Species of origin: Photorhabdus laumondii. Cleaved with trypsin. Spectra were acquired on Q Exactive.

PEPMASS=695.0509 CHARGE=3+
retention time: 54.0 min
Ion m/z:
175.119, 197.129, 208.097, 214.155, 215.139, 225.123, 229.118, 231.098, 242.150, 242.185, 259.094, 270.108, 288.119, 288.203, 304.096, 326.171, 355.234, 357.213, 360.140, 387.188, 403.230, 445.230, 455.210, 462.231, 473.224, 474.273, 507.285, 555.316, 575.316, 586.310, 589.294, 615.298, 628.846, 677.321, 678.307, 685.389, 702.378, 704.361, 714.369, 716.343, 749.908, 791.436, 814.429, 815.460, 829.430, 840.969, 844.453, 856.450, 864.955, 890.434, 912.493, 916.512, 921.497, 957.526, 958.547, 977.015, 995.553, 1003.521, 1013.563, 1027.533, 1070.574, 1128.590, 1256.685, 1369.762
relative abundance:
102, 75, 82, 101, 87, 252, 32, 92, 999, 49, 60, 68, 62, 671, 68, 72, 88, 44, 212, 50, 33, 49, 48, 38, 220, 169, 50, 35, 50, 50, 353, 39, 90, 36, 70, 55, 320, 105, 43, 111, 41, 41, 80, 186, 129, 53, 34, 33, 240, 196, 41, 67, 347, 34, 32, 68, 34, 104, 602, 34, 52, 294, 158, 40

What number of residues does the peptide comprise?
The peptide is 18 residues long.

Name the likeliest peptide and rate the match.
* LQITEEIKDPTLIDADLR	very high

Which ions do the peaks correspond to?
242.150 [b(2)] | 288.203 [y(2)] | 1013.563 [y(9)] | 589.294 [y(5)] | 921.497 [y(16)^2+] | 702.378 [y(6)] | 1128.590 [y(10)] | 225.123 [b(2)-NH3] | 864.955 [y(15)^2+] | 473.224 [internal-ITEE] | 360.140 [internal-TEE] | 815.460 [y(7)] | 1256.685 [y(11)] | 175.119 [y(1)] | 214.155 [a(2)] | 231.098 [internal-TE] | 628.846 [y(11)^2+] | 355.234 [b(3)] | 215.139 [internal-IT] | 814.429 [y(14)^2+] | 197.129 [internal-IT-H2O] | 977.015 [y(17)-NH3^2+] | 916.512 [y(8)] | 259.094 [internal-EE] | 685.389 [y(12)^2+] | 1070.574 [b(9)] | 507.285 [y(9)^2+] | 575.316 [b(10)-H2O^2+] | 242.185 [internal-IK] | 357.213 [internal-IKD] | 714.369 [b(6)] | 749.908 [y(13)^2+] | 912.493 [y(16)-H2O^2+] | 1369.762 [y(12)] | 995.553 [y(9)-H2O] | 856.450 [y(15)-NH3^2+] | 403.230 [y(3)] | 229.118 [internal-ID]
Apparently also in the isolation window: GTEVLWEITADR/2 at m/z 695.35, with 288.119 [b(3)] | 387.188 [b(4)] | 462.231 [y(4)] | 704.361 [y(6)] | 890.434 [y(7)] | 1003.521 [y(8)]